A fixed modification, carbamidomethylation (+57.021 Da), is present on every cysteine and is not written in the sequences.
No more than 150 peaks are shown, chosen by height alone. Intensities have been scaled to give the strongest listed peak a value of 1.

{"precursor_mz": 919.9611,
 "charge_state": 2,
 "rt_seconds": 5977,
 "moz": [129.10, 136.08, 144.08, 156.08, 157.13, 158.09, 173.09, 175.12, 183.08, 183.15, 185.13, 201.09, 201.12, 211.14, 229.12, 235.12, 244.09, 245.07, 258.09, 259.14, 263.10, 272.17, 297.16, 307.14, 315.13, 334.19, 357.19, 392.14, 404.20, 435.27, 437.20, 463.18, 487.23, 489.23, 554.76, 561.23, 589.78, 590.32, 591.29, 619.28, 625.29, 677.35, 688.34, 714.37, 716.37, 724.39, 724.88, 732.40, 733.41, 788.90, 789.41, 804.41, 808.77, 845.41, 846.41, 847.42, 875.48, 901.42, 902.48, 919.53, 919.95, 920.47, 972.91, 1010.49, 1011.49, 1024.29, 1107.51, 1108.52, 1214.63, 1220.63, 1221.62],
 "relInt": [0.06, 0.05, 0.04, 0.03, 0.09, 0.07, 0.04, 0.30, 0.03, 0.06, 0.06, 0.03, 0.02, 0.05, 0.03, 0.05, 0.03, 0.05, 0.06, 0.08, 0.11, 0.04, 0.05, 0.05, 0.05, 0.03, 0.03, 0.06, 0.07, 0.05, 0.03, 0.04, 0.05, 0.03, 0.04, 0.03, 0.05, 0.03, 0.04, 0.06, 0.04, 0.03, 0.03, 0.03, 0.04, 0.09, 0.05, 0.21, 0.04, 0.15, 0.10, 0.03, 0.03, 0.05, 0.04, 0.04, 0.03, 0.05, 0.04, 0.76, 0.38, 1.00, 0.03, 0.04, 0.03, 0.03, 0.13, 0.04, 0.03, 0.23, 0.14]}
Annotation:
136.08 → Y immonium
158.09 → y1-NH3
173.09 → internal AT
175.12 → y1
183.08 → internal EA-H2O
183.15 → internal PL-CO
201.09 → internal EA
211.14 → internal PL
245.07 → internal DE
259.14 → y2-NH3
263.10 → b2
357.19 → internal EAR
392.14 → b3
463.18 → b4
489.23 → internal PLYD
589.78 → b10²⁺
590.32 → y6
591.29 → a5
619.28 → b5
625.29 → b11²⁺
724.39 → y14²⁺
724.88 → y14²⁺ 13C
732.40 → y8
788.90 → y15²⁺
789.41 → y15²⁺ 13C
847.42 → y9
919.95 → prec²⁺
1010.49 → y10
1011.49 → y10 13C
1107.51 → b9
1108.52 → b9 13C
1220.63 → y12
Best candidate: FDEARPLYDAATAAATR (confidence 99%)
PTMs: none; Matched intensity: 45%; Organism: Chlamydomonas reinhardtii; Residues whose order the peaks leave open: F1-D2, P6-L7, T12-T16

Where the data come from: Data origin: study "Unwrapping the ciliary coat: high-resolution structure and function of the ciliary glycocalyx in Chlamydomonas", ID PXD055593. The sample under study is from Chlamydomonas reinhardtii. Conditions of this sample: strain: M32; genotype: wild type; material: isolated cilia. Enzyme: trypsin. MS instrument: Q Exactive HF | fragmentation: HCD.